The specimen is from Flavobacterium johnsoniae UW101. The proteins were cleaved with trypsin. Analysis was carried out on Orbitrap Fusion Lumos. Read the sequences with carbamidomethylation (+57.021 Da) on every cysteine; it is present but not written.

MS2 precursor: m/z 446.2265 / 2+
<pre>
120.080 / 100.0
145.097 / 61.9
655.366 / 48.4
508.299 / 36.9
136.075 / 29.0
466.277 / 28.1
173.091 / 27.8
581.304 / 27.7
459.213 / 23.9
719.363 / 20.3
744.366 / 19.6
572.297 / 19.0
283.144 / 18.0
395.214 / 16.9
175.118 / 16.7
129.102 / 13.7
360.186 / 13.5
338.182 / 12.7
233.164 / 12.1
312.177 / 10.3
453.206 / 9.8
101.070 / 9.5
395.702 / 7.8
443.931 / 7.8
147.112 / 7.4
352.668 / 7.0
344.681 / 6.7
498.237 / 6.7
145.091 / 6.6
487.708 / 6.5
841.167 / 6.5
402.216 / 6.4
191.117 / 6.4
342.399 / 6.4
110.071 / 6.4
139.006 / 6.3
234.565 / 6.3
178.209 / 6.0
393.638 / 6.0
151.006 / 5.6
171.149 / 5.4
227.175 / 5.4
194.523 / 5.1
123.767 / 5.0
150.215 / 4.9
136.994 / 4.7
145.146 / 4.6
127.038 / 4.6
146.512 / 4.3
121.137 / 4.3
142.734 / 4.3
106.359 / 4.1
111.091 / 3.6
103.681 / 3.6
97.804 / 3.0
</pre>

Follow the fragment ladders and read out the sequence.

With a charge of 2+, the precursor at m/z 446.2265 amounts to 890.438 Da as a neutral molecule.

The y-ion series, read from the C-terminus, with a start of 19.018 (water plus a proton):
y1 175.118: +156.100 = R
y2 312.177: +137.059 = H
y3 459.213: +147.036 = M(+15.99)
y4 572.297: +113.084 = L/I
y5 719.363: +147.066 = F
The whole peptide (MH+) lies 172.08 above the last y ion, matching maybe A + T; order not shown

Result: <gap 172.08>FLM[Oxidation]HR, incomplete where a mass is shown. I and L are not distinguished.

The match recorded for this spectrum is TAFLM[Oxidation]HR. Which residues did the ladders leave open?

- TA: calculated 172.085, observed 172.08
Total: 890.443 Da calculated, 890.438 Da from the precursor.

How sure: 99%
Fragment ions: {"immonium F": 120.080, "a2": 145.097, "y5-CH4SO": 655.366, "y4-CH4SO": 508.299, "b2": 173.091, "y3": 459.213, "y5": 719.363, "y4": 572.297, "y3-CH4SO": 395.214, "y1": 175.118, "y5 2+": 360.186, "y2": 312.177, "y6 2+": 395.702, "immonium H": 110.071}